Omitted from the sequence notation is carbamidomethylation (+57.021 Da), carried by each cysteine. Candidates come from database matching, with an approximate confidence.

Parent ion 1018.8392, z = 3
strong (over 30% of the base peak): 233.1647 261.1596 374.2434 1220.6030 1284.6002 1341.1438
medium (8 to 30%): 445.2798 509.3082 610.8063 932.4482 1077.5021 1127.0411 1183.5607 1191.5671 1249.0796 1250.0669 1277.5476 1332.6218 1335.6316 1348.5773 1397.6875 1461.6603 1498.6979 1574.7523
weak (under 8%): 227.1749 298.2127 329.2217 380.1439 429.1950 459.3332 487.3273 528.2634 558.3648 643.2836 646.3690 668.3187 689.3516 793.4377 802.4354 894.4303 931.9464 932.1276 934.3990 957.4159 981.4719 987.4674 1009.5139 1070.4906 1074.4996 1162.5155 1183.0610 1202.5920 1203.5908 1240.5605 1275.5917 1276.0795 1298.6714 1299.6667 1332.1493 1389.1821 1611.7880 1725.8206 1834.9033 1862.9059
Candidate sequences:
#1 LFILADEVYQHNIYDPNSEFHSFKK (very strong, 99%)
Modifications: none | Precursor error: +1.1 ppm | Matched intensity: 85% | Bonds covered: 17 of 24 | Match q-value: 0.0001 | From protein: alanine transaminase (PSYICH_LOCUS15622, A0A9P0GGT7)
Fragment ions: 509.3082 is y4; 646.3690 is y5; 793.4377 is y6; 1009.5139 is y8; 1220.6030 is y10; 610.8063 is y10++; 1335.6316 is y11; 668.3187 is y11++; 1498.6979 is y12; 1611.7880 is y13; 1725.8206 is y14; 1862.9059 is y15; 931.9464 is y15++; 1077.5021 is y17++; 1127.0411 is y18++; 1191.5671 is y19++; 1249.0796 is y20++; 1284.6002 is y21++; 1341.1438 is y22++; 894.4303 is y22+++; 1397.6875 is y23++; 932.1276 is y23+++; 261.1596 is b2; 374.2434 is b3; 487.3273 is b4; 558.3648 is b5; 802.4354 is b7; 1834.9033 is b15; 1202.5920 is y10-H2O; 1203.5908 is y10-NH3; 987.4674 is y16-NH3++; 1183.0610 is y19-NH3++; 1240.5605 is y20-NH3++; 1275.5917 is y21-H2O++; 1276.0795 is y21-NH3++; 1332.1493 is y22-H2O++; 1332.6218 is y22-NH3++; 1389.1821 is y23-NH3++; 233.1647 is a2; 459.3332 is a4; 227.1749 is internal-IL; 298.2127 is internal-ILA; 429.1950 is internal-LADE; 445.2798 is internal-FILA; 932.4482 is y15++ M+1; 1183.5607 is y19-NH3++ M+1

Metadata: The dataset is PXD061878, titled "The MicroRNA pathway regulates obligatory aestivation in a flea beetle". Organism(s): Psylliodes chrysocephalus. The sample: material: whole body, adult females (pool of 4). Enzyme used for proteolysis: trypsin. Acquisition: HCD on Q Exactive.